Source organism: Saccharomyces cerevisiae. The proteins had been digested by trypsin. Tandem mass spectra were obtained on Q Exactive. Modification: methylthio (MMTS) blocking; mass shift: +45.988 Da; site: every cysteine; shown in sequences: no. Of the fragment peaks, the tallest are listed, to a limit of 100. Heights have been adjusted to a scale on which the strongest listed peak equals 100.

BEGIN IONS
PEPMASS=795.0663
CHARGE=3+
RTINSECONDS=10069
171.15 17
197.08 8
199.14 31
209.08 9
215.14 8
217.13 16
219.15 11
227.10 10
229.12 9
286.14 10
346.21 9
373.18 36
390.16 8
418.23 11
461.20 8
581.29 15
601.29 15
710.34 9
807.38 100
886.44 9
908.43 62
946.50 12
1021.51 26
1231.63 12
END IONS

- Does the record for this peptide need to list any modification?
  No.

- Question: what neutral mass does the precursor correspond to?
  2382.177 Da, obtained as 3 × (m/z − 1.00728).

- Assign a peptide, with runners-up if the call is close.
  VVFPFQLDVADMLTPEYAAEK
Conf.: 0.99
Other contenders: none

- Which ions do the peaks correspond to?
  418.23 (y4), 581.29 (y5), 710.34 (y6), 807.38 (y7), 908.43 (y8), 1021.51 (y9), 199.14 (b2), 346.21 (b3), 946.50 (b8), 1231.63 (b11), 171.15 (a2), 215.14 (internal LT), 227.10 (internal PE), 229.12 (internal LD), 286.14 (internal DVA), 373.18 (internal PFQ), 461.20 (internal DMLT), 601.29 (internal PFQLD)

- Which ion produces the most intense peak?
  m/z 807.38 is y7: the last 7 residues (PEYAAEK), charge 1+.

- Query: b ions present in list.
  b2, b3, b8 and b11.

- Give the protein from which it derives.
  Ubiquitin carboxyl-terminal hydrolase 6 (UBP6, P43593), residues 333 to 353.